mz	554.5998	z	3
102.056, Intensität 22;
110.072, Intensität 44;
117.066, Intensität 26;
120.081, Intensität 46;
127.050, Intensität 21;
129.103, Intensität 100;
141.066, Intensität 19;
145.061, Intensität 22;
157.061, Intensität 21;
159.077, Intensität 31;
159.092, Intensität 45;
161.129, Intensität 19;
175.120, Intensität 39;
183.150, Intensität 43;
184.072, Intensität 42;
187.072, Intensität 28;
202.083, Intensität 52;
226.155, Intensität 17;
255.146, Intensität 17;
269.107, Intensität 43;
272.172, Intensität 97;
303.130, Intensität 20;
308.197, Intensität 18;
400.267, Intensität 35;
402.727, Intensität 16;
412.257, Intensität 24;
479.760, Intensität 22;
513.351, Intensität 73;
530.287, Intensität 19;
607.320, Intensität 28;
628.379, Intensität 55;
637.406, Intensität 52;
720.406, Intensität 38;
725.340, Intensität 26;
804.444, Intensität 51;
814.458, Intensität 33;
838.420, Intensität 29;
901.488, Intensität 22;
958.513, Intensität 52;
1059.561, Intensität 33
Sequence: GSGENGTTGSWDLKPR (almost certain)
PTMs: none
Calculated mass: 1660.7805 Da
From protein: Trehalose-phosphatase (NCU05041, Q7RX47)
Protein positions: 159-174
Species: Neurospora crassa
Precursor neutral mass: 1660.778 Da
Order taken from the database: G1-S2, E4-T7
Interpreted peaks:
- E immonium, 102.056
- a(2)+, 117.066
- b(2)-H2O+, 127.050
- internal GT-H2O, 141.066
- b(2)+, 145.061
- internal GT, 159.077
- W immonium, 159.092
- y(1)+, 175.120
- b(3)-H2O+, 184.072
- internal GE, 187.072
- b(3)+, 202.083
- internal KP, 226.155
- y(2)-NH3+, 255.146
- y(2)+, 272.172
- y(3)+, 400.267
- y(8)++, 479.760
- y(4)+, 513.351
- y(9)++, 530.287
- y(5)+, 628.379
- y(6)+, 814.458
- y(7)+, 901.488
- y(8)+, 958.513
- y(9)+, 1059.561

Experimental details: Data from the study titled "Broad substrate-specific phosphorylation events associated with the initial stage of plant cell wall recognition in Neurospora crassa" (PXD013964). Source species: Neurospora crassa. Sample details: strain: FGSC 2489; genotype: wild type; medium: Vogel's salts, pre-grown on 2% sucrose; treatment: D-galacturonic acid + L-rhamnose; dose: 1 mM each; time: 2 minute. Proteins were digested with trypsin. Spectra were acquired on Q Exactive.